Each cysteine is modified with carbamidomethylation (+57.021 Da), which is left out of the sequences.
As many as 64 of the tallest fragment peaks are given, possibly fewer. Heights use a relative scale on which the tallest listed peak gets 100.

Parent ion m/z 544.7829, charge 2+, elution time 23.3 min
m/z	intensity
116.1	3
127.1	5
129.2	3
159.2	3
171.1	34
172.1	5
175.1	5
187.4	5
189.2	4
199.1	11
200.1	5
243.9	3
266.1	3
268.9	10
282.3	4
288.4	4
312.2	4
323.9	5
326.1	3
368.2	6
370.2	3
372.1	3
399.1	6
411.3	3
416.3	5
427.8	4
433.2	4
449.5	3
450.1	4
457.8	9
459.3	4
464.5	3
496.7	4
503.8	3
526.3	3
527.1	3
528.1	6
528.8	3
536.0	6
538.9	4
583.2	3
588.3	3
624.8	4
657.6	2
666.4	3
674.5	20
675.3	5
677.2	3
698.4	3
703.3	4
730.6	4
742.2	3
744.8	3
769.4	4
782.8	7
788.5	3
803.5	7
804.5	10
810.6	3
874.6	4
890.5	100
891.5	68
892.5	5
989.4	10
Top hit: VVSEEEQLR [99%]
Modifications: none; Precursor mass error: +0.3 ppm; Share of listed intensity explained: 56%; Bonds covered: 7 of 8; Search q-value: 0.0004; Neutral mass: 1087.551 Da; Order not shown by the fragments: none
Marked peaks:
116.1	3	unknown
127.1	5	unknown
129.2	3	unknown
159.2	3	unknown
171.1	34	a2
172.1	5	unknown
175.1	5	y1
187.4	5	unknown
189.2	4	unknown
199.1	11	b2
200.1	5	unknown
243.9	3	unknown
266.1	3	unknown
268.9	10	unknown
282.3	4	unknown
288.4	4	y2
312.2	4	unknown
323.9	5	unknown
326.1	3	unknown
368.2	6	unknown
370.2	3	unknown
372.1	3	unknown
399.1	6	unknown
411.3	3	unknown
416.3	5	y3
427.8	4	unknown
433.2	4	unknown
449.5	3	unknown
450.1	4	unknown
457.8	9	unknown
459.3	4	unknown
464.5	3	unknown
496.7	4	unknown
503.8	3	unknown
526.3	3	b5-H2O
527.1	3	unknown
528.1	6	unknown
528.8	3	unknown
536.0	6	unknown
538.9	4	unknown
583.2	3	unknown
588.3	3	unknown
624.8	4	unknown
657.6	2	unknown
666.4	3	unknown
674.5	20	y5
675.3	5	y5 isotope
677.2	3	unknown
698.4	3	unknown
703.3	4	unknown
730.6	4	unknown
742.2	3	unknown
744.8	3	unknown
769.4	4	unknown
782.8	7	unknown
788.5	3	unknown
803.5	7	y6
804.5	10	unknown
810.6	3	unknown
874.6	4	unknown
890.5	100	y7
891.5	68	y7 isotope
892.5	5	unknown
989.4	10	y8

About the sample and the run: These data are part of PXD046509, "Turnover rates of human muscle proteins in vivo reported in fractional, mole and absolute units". The analysed material came from Homo sapiens. Three physically active volunteers drank deuterium oxide daily for 12 days, with vastus lateralis biopsies taken on days 8 and 12. Label-free proteomics measured protein abundance and fractional turnover from peptide mass isotopomer changes, to compare turnover in fractional, molar and absolute units. Sample conditions: material: vastus lateralis muscle; clinical group: healthy, physically active; treatment: daily deuterium oxide (D2O) intake; time: day 8 of D2O intake. Protease: trypsin. Peptides were fragmented with HCD and the spectra were recorded on Q Exactive HF. MS2 resolution: low (0.5 m/z tolerance).